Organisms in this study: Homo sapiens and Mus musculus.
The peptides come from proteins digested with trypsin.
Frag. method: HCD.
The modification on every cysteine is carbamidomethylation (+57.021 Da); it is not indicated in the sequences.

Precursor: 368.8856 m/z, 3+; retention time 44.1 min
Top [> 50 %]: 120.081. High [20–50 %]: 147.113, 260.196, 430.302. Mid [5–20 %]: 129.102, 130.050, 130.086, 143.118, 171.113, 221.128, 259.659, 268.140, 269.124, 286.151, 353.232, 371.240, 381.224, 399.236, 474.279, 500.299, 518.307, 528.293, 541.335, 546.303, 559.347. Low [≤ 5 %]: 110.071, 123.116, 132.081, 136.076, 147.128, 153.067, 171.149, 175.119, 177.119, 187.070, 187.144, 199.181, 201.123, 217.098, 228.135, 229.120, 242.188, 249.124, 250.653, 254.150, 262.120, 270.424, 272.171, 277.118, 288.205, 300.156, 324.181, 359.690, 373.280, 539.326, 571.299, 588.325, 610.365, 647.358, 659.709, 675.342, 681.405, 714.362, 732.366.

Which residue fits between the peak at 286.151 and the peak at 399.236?
Here the gap is 113.085, a match for leucine or isoleucine (L/I) with its residue mass of 113.084.

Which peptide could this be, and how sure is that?
* ERLFEGIIK [99%]

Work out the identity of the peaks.
147.113 -> y1 | 260.196 -> y2 | 373.280 -> y3 | 187.144 -> y3(2+) | 430.302 -> y4 | 559.347 -> y5 | 286.151 -> b2 | 399.236 -> b3 | 546.303 -> b4 | 675.342 -> b5 | 732.366 -> b6 | 129.102 -> y1-H2O | 130.086 -> y1-NH3 | 242.188 -> y2-H2O | 541.335 -> y5-H2O | 268.140 -> b2-H2O | 269.124 -> b2-NH3 | 381.224 -> b3-H2O | 528.293 -> b4-H2O | 714.362 -> b6-H2O | 371.240 -> a3 | 518.307 -> a4 | 143.118 -> int GI-CO | 171.113 -> int GI | 187.070 -> int EG | 249.124 -> int FE-CO | 277.118 -> int FE | 300.156 -> int EGI | 120.081 -> Imm-F

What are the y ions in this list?
y1, y2, y3, y4 and y5.

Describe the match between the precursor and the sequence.
The computed m/z is 368.8852; the error is therefore +1.0 ppm.

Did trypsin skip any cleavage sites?
1, after R2.